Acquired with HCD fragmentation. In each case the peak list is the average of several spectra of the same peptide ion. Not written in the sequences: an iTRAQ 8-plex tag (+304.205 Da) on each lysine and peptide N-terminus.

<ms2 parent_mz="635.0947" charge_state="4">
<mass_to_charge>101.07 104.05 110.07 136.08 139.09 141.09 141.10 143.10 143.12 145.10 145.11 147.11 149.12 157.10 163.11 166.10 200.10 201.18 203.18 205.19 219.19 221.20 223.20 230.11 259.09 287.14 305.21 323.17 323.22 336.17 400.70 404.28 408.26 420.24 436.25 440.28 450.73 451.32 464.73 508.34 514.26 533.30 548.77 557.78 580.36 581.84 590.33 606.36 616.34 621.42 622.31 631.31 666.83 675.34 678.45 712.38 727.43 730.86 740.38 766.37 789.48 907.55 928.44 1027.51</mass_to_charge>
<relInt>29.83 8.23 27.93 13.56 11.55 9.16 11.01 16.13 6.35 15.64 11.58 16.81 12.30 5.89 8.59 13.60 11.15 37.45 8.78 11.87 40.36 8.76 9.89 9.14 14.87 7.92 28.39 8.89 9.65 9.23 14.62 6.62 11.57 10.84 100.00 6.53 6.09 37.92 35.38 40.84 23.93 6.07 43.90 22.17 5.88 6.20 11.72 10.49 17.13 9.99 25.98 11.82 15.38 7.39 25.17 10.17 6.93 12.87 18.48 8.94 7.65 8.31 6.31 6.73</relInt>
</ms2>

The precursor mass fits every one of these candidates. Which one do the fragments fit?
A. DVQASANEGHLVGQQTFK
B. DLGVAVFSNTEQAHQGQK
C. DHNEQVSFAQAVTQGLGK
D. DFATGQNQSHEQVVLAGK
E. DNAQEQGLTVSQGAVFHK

The answer is C.

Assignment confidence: 0.99
Interpreted peaks: 101.07 Imm-Q; 110.07 Imm-H; 287.14 int(TQG); 305.21 cleaved tag; 336.17 b3^2; 400.70 b4^2; 420.24 b1; 451.32 y1; 464.73 b5^2; 508.34 y2; 514.26 b6^2; 548.77 b7-18^2; 557.78 b7^2; 621.42 y3; 622.31 b8-18^2; 631.31 b8^2; 666.83 b9^2; 678.45 y4; 730.86 b10^2; 766.37 b11^2; 789.48 y5-17; 907.55 y6; 928.44 b5; 1027.51 b6